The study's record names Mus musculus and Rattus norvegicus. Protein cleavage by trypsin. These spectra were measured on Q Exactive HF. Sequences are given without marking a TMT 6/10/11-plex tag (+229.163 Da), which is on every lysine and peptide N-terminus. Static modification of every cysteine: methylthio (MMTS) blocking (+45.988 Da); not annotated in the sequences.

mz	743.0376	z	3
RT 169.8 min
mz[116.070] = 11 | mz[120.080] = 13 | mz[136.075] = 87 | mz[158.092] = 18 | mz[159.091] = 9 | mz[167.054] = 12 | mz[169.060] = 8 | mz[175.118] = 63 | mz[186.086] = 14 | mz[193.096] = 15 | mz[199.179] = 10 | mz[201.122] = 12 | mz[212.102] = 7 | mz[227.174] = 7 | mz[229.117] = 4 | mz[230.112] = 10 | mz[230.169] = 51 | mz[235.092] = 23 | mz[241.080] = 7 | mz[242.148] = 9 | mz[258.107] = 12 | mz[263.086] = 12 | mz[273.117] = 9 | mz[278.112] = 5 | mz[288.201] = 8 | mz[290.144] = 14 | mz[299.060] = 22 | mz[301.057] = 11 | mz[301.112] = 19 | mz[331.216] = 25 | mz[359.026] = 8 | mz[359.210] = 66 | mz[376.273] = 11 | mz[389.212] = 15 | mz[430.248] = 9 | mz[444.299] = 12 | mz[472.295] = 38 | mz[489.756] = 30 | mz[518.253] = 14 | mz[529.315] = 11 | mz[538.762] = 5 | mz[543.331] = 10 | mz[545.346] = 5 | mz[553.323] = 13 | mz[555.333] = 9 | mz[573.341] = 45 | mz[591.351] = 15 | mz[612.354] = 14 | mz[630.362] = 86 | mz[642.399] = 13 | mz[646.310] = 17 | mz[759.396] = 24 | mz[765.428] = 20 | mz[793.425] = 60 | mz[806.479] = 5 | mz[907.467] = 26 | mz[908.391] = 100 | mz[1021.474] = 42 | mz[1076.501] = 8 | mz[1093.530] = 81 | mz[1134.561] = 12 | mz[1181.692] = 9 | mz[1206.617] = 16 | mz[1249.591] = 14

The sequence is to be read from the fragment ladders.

The uncharged mass of the precursor at m/z 743.0376 (3+) is 2226.091 Da.

y series (read from the C-terminus; start 19.018, water plus a proton):
y1 175.118: +156.100 = R
y2 290.144: +115.026 = D
y3 389.212: +99.068 = V
y4 518.253: +129.041 = E
y5 646.310: +128.057 = Q
y6 759.396: +113.086 = L/I
y7 908.391: +148.995 = C(+45.99)
y8 1021.474: +113.083 = L/I
y9 1134.561: +113.087 = L/I
y10 1249.591: +115.030 = D
Final y -> MH+: 977.51 = a gap (residues unknown)

b ladder as read from the N-terminus, with a proton (1.007) as the base:
b1 359.210: +358.203 = E with the terminal +229.16
b2 472.295: +113.085 = L/I
b3 573.341: +101.046 = T
b4 630.362: +57.021 = G
b5 793.425: +163.063 = Y
b6 907.467: +114.042 = N
b? 1093.530: +186.063 = a gap, perhaps W, or A + D, or E + G
b? 1206.617: +113.087 = L/I

The complement of y 1249.591 lies 71.05 from b 907.467: A

Matched to ELTGYNADLICLQEVDR, 2226.086 Da calc. The steps do not tell L from I, so the letters chosen there are not shown by the ladders.

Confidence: fairly high
Ions assigned:
136.075: imm(Y)
158.092: y1-NH3
175.118: y1
186.086: int NA
199.179: int LI-CO
201.122: int DL-CO
227.174: int LI
229.117: int DL
230.112: int QE-CO
230.169: cleaved tag
235.092: int IC-CO
242.148: int LQ
258.107: int QE
263.086: int IC
273.117: y2-NH3
278.112: int YN
290.144: y2
301.112: int NAD
331.216: a1
359.210: b1
389.212: y3
444.299: a2
472.295: b2
518.253: y4
545.346: a3
555.333: b3-H2O
573.341: b3
612.354: b4-H2O
630.362: b4
646.310: y5
759.396: y6
765.428: a5
793.425: b5
907.467: b6
908.391: y7
1021.474: y8
1076.501: b8-NH3
1093.530: b8
1134.561: y9
1206.617: b9
1249.591: y10